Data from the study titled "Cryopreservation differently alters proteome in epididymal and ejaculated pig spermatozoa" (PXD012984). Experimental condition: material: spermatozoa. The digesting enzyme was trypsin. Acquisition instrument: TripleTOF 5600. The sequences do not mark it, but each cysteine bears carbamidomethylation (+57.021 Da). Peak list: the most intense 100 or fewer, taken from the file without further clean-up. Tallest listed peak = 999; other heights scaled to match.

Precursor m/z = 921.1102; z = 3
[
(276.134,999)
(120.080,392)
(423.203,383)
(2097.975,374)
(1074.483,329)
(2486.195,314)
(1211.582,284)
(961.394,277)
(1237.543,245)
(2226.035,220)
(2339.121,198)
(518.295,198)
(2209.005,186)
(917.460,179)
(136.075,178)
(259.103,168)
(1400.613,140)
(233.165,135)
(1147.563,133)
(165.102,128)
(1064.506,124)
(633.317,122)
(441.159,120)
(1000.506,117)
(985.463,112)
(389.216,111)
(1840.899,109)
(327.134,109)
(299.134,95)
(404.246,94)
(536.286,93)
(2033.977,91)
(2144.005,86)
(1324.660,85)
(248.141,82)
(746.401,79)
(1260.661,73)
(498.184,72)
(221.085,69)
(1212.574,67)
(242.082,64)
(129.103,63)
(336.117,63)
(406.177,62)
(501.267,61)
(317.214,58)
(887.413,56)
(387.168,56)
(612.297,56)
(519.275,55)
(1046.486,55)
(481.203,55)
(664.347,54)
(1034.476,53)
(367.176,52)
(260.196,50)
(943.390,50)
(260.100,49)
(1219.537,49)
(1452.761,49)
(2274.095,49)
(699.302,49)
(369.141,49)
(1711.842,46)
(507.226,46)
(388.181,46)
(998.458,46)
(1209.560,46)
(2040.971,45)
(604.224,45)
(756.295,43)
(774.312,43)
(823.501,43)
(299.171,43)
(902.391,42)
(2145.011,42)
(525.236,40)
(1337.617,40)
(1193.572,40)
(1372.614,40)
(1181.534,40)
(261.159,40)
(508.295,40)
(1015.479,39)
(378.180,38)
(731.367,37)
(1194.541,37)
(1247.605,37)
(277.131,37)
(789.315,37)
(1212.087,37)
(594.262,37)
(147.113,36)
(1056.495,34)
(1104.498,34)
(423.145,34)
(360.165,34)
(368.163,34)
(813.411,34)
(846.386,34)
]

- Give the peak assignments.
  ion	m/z
y1	147.11
y2	260.20
y3	317.21
y4	404.25
y5	518.30
y6	633.32
y7	746.40
y9	917.46
y10	1064.51
y11	1211.58
y12	1324.66
y13	1452.76
y16	1711.84
y17	1840.90
y18^2+	985.46
y19	2040.97
y20	2097.98
y21	2226.04
y22	2339.12
y23	2486.20
b2	276.13
b3	423.20
b4	536.29
b5	664.35
b11	1194.54
y1-H2O	129.10
y5-NH3	501.27
y10-CH4SO	1000.51
y10-H2O	1046.49
y11-H2O	1193.57
y12-CH4SO	1260.66
y20-CH4SO	2033.98
y21-NH3	2209.01
y21-H2O^2+	1104.50
b2-NH3	259.10
b3-NH3	406.18
b19-NH3^2+	1056.50
a2	248.14
a4	508.30
FI-CO internal	233.17
FI internal	261.16
IQG internal	299.17
SGDK internal	388.18
QFI internal	389.22
F immonium	120.08

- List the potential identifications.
  FQFIQGAEESGDKIFM[+15.9949]GNLDNSGLK
Estimated confidence: 0.99